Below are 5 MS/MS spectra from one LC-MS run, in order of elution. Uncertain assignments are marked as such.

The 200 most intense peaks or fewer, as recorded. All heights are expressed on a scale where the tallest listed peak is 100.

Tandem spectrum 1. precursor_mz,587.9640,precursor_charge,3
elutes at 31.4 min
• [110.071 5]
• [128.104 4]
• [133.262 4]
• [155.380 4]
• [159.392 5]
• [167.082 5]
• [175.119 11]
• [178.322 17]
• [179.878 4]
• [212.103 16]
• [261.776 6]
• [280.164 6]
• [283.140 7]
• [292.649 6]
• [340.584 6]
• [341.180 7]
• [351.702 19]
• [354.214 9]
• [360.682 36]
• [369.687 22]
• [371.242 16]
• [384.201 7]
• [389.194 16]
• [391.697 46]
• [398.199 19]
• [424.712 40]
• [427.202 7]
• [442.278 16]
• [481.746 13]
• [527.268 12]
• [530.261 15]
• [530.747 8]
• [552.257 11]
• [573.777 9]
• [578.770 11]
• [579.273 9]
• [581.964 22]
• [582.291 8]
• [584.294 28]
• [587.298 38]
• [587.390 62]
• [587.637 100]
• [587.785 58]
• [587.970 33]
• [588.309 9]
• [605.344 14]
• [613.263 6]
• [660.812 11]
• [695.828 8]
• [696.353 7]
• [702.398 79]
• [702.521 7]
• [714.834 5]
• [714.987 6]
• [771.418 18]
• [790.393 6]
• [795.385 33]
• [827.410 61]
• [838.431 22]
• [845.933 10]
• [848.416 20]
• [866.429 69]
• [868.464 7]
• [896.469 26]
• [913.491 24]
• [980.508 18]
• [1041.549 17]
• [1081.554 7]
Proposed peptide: RGGQGAGPGGAPN(-nh3)PYAPVR
Posterior probability: 0.75
Assignments:
702.398  y6
866.429  b11
391.697  y7-NH3^2
424.712  b11-H2O^2
360.682  b9-H2O^2
587.970  prec^3
795.385  b10
584.294  b7
896.469  y8
581.964  prec-H2O^3
369.687  b9^2
838.431  a11
848.416  b11-H2O
351.702  y6^2
398.199  b10^2
371.242  y3
212.103  GPG internal
442.278  y4
389.194  b10-H2O^2
605.344  y5
527.268  b6
175.119  y1
660.812  b15^2
354.214  y3-NH3
588.309  prec^3+i
530.747  b13^2
582.291  prec-NH3^3
1081.554  y11
283.140  GAGP internal
341.180  b8^2
292.649  b7^2

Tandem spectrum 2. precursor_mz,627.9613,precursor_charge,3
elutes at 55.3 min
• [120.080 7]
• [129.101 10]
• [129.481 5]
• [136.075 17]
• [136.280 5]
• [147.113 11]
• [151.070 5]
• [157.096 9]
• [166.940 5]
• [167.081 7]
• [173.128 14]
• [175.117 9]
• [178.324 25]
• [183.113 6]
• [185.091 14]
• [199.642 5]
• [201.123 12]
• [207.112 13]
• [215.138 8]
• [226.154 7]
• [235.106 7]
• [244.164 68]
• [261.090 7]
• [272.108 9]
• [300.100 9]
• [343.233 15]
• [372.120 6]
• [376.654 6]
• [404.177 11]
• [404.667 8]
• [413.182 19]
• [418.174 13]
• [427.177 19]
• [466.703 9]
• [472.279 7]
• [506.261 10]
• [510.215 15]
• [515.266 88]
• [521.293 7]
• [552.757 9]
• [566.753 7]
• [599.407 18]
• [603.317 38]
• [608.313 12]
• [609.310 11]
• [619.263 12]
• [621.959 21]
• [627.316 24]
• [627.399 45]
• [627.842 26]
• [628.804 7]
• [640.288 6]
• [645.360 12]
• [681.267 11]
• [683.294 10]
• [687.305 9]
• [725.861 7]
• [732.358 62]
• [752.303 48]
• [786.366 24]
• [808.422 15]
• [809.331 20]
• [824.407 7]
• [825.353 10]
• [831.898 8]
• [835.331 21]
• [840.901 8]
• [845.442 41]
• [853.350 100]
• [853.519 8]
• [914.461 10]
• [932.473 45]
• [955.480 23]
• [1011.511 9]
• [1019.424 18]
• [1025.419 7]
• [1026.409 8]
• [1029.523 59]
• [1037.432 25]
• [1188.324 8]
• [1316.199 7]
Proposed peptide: AYRC(nem)DTP(ox)SLEMEVPK with an M+2 precursor
Posterior probability: 0.98
Modifications: N-ethylmaleimide on C4 and oxidation on P7
Calculated mass: 1878.8492 Da
Residues the ladder does not order: A1-Y2, R3-C4, D5-T6
Assignments:
244.164  y2
732.358  y6
932.473  y8
845.442  y7
603.317  y5
835.331  b6
136.075  Y immonium
343.233  y3
207.112  a2
418.174  b6^2
619.263  b4
147.113  y1
914.461  y8-H2O
129.101  y1-H2O
226.154  y2-H2O
472.279  y4
235.106  b2

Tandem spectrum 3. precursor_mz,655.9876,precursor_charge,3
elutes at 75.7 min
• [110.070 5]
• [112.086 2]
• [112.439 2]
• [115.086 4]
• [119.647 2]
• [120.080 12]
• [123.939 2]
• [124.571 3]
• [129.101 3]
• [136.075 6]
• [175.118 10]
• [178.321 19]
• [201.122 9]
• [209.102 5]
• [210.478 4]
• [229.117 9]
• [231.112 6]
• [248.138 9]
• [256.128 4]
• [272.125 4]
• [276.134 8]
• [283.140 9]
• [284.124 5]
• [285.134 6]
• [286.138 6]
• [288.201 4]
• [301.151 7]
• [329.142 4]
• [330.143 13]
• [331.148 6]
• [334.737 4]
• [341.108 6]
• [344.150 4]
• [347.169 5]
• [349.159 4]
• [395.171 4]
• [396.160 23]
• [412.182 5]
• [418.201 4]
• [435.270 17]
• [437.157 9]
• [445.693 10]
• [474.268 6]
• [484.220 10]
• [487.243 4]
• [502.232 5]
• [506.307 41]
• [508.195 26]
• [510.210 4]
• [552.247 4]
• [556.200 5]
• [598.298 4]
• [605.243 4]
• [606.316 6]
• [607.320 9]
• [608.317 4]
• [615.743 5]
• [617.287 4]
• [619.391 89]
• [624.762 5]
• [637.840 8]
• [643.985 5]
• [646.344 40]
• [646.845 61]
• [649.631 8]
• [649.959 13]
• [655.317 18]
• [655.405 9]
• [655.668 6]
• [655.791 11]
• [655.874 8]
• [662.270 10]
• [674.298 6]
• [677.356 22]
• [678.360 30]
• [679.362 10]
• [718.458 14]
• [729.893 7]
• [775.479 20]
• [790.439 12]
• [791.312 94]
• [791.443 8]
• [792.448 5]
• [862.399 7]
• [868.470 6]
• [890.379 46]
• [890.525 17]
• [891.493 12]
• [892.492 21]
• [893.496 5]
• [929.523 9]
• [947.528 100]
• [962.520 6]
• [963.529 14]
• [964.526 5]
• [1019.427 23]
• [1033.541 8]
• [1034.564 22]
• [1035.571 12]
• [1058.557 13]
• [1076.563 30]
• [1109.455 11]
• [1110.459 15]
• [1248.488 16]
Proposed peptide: AHC(nem)APGEVEGN(deam)GVLAFIR
Posterior probability: 0.98
Modifications: N-ethylmaleimide on C3 and deamidation on N11
Calculated mass: 1964.9414 Da
Residues the ladder does not order: A1-H2, G10-N11
Assignments:
947.528  y9
791.312  b7
619.391  y5
890.379  b8
506.307  y4
1076.563  y10
508.195  b4
1019.427  b9
396.160  b7^2
775.479  y7
435.270  y3
1248.488  b12
718.458  y6
1058.557  y10-H2O
120.080  F immonium
662.270  b6
445.693  b8^2
175.118  y1
201.122  EV-CO internal
229.117  EV internal
437.157  b3
286.138  GEV internal
474.268  y9^2
284.124  PGE internal
110.070  H immonium
209.102  b2
615.743  b12-H2O^2
329.142  GN(deam)GV internal
510.210  b9^2
605.243  b5
288.201  y2
272.125  N(deam)GV internal
112.086  R-NH3 immonium

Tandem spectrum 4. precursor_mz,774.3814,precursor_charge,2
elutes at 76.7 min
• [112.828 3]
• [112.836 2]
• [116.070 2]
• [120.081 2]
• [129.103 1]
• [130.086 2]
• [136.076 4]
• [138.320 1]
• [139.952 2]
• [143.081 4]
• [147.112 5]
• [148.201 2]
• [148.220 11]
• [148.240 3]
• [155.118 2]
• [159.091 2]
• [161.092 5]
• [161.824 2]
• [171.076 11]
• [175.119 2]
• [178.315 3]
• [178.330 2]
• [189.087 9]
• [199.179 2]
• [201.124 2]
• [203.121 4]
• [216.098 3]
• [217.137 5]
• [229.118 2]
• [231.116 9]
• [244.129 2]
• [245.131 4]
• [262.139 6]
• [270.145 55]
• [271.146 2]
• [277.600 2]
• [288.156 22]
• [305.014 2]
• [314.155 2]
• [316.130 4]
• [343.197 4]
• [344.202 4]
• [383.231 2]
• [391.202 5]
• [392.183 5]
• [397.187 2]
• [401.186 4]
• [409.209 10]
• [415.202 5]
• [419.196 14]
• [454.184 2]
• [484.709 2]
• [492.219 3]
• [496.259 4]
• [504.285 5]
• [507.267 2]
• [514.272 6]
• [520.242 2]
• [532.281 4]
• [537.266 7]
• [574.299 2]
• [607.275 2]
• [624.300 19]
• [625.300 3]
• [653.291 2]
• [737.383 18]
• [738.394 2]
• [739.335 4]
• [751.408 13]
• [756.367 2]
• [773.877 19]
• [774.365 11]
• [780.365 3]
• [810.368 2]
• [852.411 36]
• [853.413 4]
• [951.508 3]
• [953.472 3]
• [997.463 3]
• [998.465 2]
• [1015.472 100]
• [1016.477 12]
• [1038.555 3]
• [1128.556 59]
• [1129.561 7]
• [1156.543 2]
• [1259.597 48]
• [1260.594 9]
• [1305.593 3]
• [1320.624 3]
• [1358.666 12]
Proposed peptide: STVMLYDLSQFDK with an M+1 precursor
Posterior probability: 0.99
Modifications: none
Calculated mass: 1545.7385 Da
Residues the ladder does not order: S1-T2
Assignments:
1015.472  y8
1128.556  y9
270.145  b3-H2O
1259.597  y10
852.411  y7
288.156  b3
773.877  prec^2
624.300  y5
737.383  y6
419.196  b4
1358.666  y11
1016.477  y8+i
171.076  b2-H2O
409.209  y3
189.087  b2
1260.594  y10+i
231.116  VM internal
1129.561  y9+i
537.266  y4
514.272  b5-H2O
262.139  y2
217.137  ML-CO internal
161.092  a2
147.112  y1
391.202  y3-H2O
392.183  y3-NH3
504.285  a5
853.413  y7+i
344.202  VML internal
136.076  Y immonium
245.131  ML internal
203.121  VM-CO internal
532.281  b5
401.186  b4-H2O
997.463  y8-H2O
216.098  SQ internal
625.300  y5+i
810.368  b7
271.146  b3-H2O+i
120.081  F immonium
244.129  y2-H2O
130.086  y1-NH3
520.242  y4-NH3
201.124  TV internal
998.465  y8-H2O+i
229.118  DL internal
607.275  y5-NH3
507.267  VMLY internal
129.103  y1-H2O

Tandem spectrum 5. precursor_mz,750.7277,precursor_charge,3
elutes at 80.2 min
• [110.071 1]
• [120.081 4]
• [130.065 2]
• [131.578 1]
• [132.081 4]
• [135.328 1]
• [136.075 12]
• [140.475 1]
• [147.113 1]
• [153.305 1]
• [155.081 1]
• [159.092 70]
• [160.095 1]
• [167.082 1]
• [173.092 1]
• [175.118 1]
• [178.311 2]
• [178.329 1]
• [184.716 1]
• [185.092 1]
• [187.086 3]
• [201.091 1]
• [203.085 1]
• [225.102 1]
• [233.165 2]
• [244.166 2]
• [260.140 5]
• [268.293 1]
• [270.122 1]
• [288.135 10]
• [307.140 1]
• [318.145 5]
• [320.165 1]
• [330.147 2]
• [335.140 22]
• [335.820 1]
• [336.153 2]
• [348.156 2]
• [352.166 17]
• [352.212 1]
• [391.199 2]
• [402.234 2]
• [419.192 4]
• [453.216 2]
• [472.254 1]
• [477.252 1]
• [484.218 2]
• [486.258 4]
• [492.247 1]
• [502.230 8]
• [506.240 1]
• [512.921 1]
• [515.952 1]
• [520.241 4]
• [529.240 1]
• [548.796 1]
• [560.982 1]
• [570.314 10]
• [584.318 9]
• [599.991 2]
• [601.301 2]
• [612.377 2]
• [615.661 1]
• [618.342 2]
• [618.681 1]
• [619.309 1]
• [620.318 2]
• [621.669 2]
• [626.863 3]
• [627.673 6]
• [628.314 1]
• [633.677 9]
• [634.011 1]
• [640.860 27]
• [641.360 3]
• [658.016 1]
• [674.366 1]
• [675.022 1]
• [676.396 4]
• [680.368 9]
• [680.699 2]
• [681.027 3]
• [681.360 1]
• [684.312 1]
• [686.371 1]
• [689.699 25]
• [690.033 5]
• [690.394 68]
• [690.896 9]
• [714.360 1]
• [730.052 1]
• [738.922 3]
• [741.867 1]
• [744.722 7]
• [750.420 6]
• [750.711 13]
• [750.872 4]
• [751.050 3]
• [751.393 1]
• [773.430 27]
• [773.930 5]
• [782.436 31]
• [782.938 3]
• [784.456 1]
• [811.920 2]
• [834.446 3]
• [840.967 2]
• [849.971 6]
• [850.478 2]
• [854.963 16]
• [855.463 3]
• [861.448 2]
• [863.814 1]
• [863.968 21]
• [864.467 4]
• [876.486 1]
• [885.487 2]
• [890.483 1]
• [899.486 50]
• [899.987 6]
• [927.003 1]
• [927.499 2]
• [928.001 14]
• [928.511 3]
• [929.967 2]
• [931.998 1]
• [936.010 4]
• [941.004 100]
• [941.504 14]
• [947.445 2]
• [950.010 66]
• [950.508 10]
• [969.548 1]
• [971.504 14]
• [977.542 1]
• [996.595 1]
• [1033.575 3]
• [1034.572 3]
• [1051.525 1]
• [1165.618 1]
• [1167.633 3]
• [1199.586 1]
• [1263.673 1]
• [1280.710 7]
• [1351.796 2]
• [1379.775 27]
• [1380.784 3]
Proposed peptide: RYLATQTHPVIVPSYATWF
Posterior probability: 0.99
Modifications: none
Calculated mass: 2249.1633 Da
Residues the ladder does not order: R1-T7, P9-V10, W18-F19
Assignments:
941.004  b17-H2O^2
159.092  W immonium
690.394  b12^2
950.010  b17^2
899.486  b16^2
782.436  b14^2
1379.775  b12
773.430  b14-H2O^2
640.860  b11^2
863.968  b15^2
352.166  y2
854.963  b15-H2O^2
941.504  b17-H2O^2+i
971.504  b8
136.075  Y immonium
950.508  b17^2+i
288.135  TW internal
584.318  b10^2
690.896  b12^2+i
744.722  prec-H2O^3
1280.710  b11
899.987  b16^2+i
260.140  TW-CO internal
318.145  YAT-H2O internal
773.930  b14-H2O^2+i
864.467  b15^2+i
120.081  F immonium
419.192  PSYA internal
486.258  b8^2
520.241  PSYAT internal
1167.633  b10
1380.784  b12+i
855.463  b15-H2O^2+i
641.360  b11^2+i
782.938  b14^2+i
834.446  b7
738.922  b13^2
348.156  PSY internal
453.216  y3
330.147  PSY-H2O internal
336.153  YAT internal
890.483  b16-H2O^2
185.092  PS internal
270.122  TW-H2O internal
110.071  H immonium
477.252  b8-H2O^2
155.081  AT-H2O internal
1263.673  b11-NH3
506.240  y4-H2O
160.095  W immonium+i
1051.525  b9-NH3
173.092  AT internal
167.082  PS-H2O internal

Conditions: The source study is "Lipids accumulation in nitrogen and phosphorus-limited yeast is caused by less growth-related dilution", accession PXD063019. Species in the dataset: Yarrowia lipolytica and Rhodotorula toruloides. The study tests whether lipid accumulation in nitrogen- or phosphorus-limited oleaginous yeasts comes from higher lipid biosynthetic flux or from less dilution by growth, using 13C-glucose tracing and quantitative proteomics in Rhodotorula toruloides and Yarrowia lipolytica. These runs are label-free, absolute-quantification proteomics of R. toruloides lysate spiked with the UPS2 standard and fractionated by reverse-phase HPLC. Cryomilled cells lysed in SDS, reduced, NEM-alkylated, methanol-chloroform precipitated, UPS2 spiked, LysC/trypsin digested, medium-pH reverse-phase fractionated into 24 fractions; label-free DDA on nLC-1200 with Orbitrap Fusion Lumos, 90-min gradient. The sample: strain: IFO0880; material: cells; method: label-free data-dependent acquisition, Orbitrap Fusion Lumos. Proteins were cut into peptides with trypsin. Peptides were fragmented with HCD.